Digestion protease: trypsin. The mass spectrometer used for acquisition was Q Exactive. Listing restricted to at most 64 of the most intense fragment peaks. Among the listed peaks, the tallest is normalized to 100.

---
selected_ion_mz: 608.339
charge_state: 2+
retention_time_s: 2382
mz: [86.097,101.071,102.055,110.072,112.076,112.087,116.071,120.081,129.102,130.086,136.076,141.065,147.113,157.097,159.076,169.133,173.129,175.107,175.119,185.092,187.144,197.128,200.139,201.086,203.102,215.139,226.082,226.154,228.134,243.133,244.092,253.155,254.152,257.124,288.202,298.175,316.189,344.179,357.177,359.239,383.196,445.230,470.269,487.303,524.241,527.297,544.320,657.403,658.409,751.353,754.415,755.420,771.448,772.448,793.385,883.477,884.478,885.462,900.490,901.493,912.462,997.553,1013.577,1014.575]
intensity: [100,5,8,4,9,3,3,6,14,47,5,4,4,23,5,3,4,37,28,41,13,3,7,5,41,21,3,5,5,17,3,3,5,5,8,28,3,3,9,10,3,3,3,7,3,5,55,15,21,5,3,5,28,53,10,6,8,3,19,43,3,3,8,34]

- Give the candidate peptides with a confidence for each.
  * TTLENLGQAIR 0.99

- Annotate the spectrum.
    86.097 imm L/I
  544.320 y5
  203.102 b2
  185.092 b2-H2O
  175.107 a2
  175.119 y1
  771.448 y7
  298.175 b3-H2O
  215.139 int. TL
  900.490 y8
  243.133 int. LE
  657.403 y6
  187.144 int. TL-CO
  359.239 y3
  357.177 int. LEN
  1013.577 y9
  288.202 y2
  102.055 imm E
  487.303 y4
  200.139 int. NL-CO
  883.477 y8-NH3
  101.071 imm Q
  527.297 y5-NH3
  257.124 int. GQA
  228.134 int. NL
  316.189 b3
  244.092 int. EN
  112.087 imm R-NH3
  226.082 int. EN-H2O
  445.230 b4
  470.269 y4-NH3
  754.415 y7-NH3
  197.128 int. TL-H2O
  344.179 int. TLE